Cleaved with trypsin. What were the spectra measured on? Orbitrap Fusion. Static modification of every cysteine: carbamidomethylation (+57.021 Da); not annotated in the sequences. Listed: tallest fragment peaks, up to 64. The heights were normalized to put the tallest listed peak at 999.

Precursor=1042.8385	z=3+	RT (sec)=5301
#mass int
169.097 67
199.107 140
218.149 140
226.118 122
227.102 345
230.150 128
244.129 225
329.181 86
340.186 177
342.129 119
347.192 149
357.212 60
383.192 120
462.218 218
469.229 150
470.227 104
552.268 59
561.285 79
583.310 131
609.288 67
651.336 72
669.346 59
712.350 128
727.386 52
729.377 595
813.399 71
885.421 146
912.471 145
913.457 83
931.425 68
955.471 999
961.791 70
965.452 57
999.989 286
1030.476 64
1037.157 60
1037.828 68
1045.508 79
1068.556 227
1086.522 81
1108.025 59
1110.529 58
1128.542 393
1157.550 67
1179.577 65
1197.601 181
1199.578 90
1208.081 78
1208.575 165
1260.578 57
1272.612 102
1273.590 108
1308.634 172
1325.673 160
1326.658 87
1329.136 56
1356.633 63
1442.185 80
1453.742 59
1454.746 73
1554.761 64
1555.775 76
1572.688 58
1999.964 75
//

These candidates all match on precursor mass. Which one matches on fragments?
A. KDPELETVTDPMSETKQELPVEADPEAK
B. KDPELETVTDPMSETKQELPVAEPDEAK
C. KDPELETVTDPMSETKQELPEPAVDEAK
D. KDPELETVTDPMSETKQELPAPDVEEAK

C

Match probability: 99%
Assignments:
mz,ion
169.097,internal PA
218.149,y2
226.118,b2-H2O
227.102,b2-NH3
230.150,internal TK
244.129,b2
329.181,y3-H2O
340.186,internal PEL
342.129,internal DPE
347.192,y3
383.192,internal PAVD
462.218,y4
469.229,y9-H2O(2+)
470.227,b4
561.285,y5
583.310,b5
609.288,internal PEPAVD
669.346,internal PELETV
712.350,b6
727.386,y13(2+)
729.377,y7
813.399,b7
912.471,b8
955.471,y9
961.791,y26(3+)
965.452,b17(2+)
999.989,y18(2+)
1037.157,p-NH3(3+)
1068.556,y10
1086.522,b19(2+)
1108.025,y20(2+)
1110.529,b10-H2O
1128.542,b10
1157.550,y21(2+)
1179.577,y11-H2O
1197.601,y11
1199.578,b21(2+)
1208.081,y22(2+)
1208.575,b11-NH3
1272.612,y23(2+)
1308.634,y12-NH3
1325.673,y12
1329.136,y24(2+)
1356.633,b12
1442.185,y26(2+)
1453.742,y13
1454.746,y13 isotope
1572.688,b14